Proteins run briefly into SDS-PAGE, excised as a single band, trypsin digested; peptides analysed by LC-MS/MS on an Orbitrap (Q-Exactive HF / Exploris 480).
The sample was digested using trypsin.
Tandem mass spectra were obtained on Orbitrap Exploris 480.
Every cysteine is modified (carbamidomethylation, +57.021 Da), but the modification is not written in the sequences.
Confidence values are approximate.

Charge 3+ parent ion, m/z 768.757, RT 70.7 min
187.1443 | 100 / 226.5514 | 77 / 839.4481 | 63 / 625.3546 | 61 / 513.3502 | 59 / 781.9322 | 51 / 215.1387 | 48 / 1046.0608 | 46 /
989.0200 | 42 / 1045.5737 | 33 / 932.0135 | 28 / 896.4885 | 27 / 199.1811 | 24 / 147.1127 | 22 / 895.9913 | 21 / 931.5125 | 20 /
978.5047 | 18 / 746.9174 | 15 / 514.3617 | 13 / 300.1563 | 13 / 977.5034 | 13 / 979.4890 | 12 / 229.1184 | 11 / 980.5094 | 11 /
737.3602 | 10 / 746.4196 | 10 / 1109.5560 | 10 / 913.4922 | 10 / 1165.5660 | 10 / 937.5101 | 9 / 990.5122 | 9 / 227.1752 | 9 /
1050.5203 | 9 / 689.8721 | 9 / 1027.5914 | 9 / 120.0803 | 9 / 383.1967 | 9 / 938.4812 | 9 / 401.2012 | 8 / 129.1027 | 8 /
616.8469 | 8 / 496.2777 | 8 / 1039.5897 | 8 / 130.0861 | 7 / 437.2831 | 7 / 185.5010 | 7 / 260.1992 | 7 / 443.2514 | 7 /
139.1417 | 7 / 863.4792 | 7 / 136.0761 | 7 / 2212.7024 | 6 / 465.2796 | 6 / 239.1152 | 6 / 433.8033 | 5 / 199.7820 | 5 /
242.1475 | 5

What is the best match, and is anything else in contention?
TLLDAIDAIEPPSRPSDKPLR
Est. probability: 99%
Not ruled out: none found

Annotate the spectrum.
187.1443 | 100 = a2 / 226.5514 | 77 = unknown / 839.4481 | 63 = y15^2+ / 625.3546 | 61 = y11^2+ / 513.3502 | 59 = y4 / 781.9322 | 51 = y14^2+ / 215.1387 | 48 = b2 / 1046.0608 | 46 = unknown /
989.0200 | 42 = y18^2+ / 1045.5737 | 33 = y19^2+ / 932.0135 | 28 = y17^2+ iso1 / 896.4885 | 27 = y16^2+ iso1 / 199.1811 | 24 = int. LL-CO / 147.1127 | 22 = unknown / 895.9913 | 21 = y16^2+ / 931.5125 | 20 = y17^2+ /
978.5047 | 18 = unknown / 746.9174 | 15 = b14^2+ / 514.3617 | 13 = unknown / 300.1563 | 13 = int. LDA / 977.5034 | 13 = unknown / 979.4890 | 12 = unknown / 229.1184 | 11 = int. LD / 980.5094 | 11 = y18-NH3^2+ /
737.3602 | 10 = unknown / 746.4196 | 10 = y13^2+ / 1109.5560 | 10 = unknown / 913.4922 | 10 = unknown / 1165.5660 | 10 = unknown / 937.5101 | 9 = unknown / 990.5122 | 9 = unknown / 227.1752 | 9 = int. LL /
1050.5203 | 9 = unknown / 689.8721 | 9 = y12^2+ / 1027.5914 | 9 = unknown / 120.0803 | 9 = unknown / 383.1967 | 9 = unknown / 938.4812 | 9 = unknown / 401.2012 | 8 = unknown / 129.1027 | 8 = unknown /
616.8469 | 8 = y11-NH3^2+ / 496.2777 | 8 = b5-H2O / 1039.5897 | 8 = unknown / 130.0861 | 7 = unknown / 437.2831 | 7 = unknown / 185.5010 | 7 = unknown / 260.1992 | 7 = unknown / 443.2514 | 7 = b4 /
139.1417 | 7 = unknown / 863.4792 | 7 = unknown / 136.0761 | 7 = unknown / 2212.7024 | 6 = unknown / 465.2796 | 6 = unknown / 239.1152 | 6 = unknown / 433.8033 | 5 = unknown / 199.7820 | 5 = unknown /
242.1475 | 5 = unknown